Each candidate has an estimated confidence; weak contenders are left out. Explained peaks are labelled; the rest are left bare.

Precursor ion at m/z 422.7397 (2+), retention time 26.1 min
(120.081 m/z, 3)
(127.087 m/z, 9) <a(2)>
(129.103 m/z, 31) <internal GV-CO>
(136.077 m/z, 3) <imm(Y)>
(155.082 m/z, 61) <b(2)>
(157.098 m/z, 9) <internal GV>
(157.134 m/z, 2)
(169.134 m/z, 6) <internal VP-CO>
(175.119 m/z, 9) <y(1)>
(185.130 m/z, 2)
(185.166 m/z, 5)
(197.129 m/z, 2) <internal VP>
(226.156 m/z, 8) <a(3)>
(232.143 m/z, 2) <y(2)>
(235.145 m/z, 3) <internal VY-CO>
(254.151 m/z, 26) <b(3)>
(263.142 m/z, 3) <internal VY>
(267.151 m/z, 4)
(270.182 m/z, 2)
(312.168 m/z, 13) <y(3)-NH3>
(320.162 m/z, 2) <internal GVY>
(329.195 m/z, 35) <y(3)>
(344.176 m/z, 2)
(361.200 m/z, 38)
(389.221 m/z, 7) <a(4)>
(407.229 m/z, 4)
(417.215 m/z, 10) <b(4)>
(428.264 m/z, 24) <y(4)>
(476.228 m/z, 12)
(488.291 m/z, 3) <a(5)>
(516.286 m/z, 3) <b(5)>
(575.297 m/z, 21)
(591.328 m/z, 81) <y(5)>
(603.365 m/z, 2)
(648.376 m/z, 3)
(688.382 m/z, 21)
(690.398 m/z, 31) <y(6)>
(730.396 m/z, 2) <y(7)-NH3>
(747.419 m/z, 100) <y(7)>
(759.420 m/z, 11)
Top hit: PGVYVPGR - 99%
Mods: none
Elemental formula: C39H61N11O10
Theoretical neutral mass: 843.4603 Da
Precursor error: +5.4 ppm
Share of listed intensity explained: 79%
Bonds covered: 7 of 7
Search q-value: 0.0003
Specificity: one end was not made by the enzyme
Residues the ladder does not order: none

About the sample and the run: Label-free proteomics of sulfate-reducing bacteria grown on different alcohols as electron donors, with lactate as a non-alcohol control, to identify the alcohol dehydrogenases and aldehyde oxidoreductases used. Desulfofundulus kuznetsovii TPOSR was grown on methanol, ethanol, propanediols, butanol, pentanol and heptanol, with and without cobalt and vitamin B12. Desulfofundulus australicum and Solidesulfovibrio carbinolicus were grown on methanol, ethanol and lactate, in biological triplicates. Conditions of this sample: material: cells; genotype: wild type; treatment: electron donor: methanol; dose: 20 mM; medium: sulfate basal medium with cobalt and vitamin B12; time: mid-exponential phase. Proteolysis: trypsin. Instrument: Orbitrap Exploris 480; fragmentation: HCD.